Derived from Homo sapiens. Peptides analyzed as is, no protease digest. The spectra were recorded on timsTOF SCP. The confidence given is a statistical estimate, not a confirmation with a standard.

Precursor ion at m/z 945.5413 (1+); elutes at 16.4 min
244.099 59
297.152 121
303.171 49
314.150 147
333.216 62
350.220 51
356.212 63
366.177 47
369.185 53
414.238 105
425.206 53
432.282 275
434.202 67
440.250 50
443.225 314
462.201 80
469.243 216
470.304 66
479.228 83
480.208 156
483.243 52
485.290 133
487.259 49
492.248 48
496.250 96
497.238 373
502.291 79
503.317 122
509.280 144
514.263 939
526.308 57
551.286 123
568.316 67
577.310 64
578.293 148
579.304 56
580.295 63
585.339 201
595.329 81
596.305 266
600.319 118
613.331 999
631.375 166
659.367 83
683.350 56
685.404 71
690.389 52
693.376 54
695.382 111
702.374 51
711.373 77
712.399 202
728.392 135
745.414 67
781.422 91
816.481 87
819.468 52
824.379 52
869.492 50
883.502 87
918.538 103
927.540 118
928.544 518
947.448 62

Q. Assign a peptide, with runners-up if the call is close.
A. SLNQAVVSK - very high, 99%

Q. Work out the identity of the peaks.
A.
613.331 → b6
514.263 → b5
497.238 → b5-NH3
443.225 → b4
432.282 → y4
596.305 → b6-NH3
712.399 → b7
585.339 → a6
631.375 → y6
314.150 → NQA internal
728.392 → y7-NH3
503.317 → y5
496.250 → b5-H2O
781.422 → b8-H2O
745.414 → y7
333.216 → y3

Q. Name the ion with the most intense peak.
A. The peak at m/z 613.331 is the ion b6, which here means the first 6 residues (SLNQAV), charge 1+.